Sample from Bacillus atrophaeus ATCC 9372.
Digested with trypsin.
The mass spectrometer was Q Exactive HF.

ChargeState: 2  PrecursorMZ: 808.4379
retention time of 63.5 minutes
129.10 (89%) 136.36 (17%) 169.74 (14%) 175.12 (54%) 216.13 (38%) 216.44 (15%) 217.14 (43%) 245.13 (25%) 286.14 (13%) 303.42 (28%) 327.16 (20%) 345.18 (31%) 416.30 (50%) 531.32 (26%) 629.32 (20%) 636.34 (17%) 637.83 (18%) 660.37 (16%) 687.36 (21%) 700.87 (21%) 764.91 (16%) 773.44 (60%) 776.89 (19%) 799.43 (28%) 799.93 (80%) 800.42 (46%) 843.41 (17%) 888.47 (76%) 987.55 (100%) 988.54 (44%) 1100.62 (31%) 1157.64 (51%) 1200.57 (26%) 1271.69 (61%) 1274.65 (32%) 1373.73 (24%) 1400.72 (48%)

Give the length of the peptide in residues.
It has 14 residues.

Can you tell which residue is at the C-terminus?
Arginine, written R.

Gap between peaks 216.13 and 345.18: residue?
That is a gap of 129.05, so it matches glutamate (E) (residue mass 129.04).

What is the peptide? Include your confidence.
{"SKENGLVDLEDLKR": 0.99}

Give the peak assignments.
mz,ion
175.12,y1
216.13,b2
327.16,b3-H2O
345.18,b3
416.30,y3
531.32,y4
629.32,b6
636.34,y11^2+
660.37,y5
700.87,y12^2+
764.91,y13^2+
773.44,y6
799.43,prec-H2O^2+
799.93,prec-NH3^2+
843.41,b8
888.47,y7
987.55,y8
1100.62,y9
1157.64,y10
1200.57,b11
1271.69,y11
1400.72,y12

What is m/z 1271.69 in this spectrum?
The peak at m/z 1271.69 comes from y11, that is, the last 11 residues (NGLVDLEDLKR), charge 1+.

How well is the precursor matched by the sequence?
The calculated m/z comes out at 808.4361, for an error of +2.2 ppm.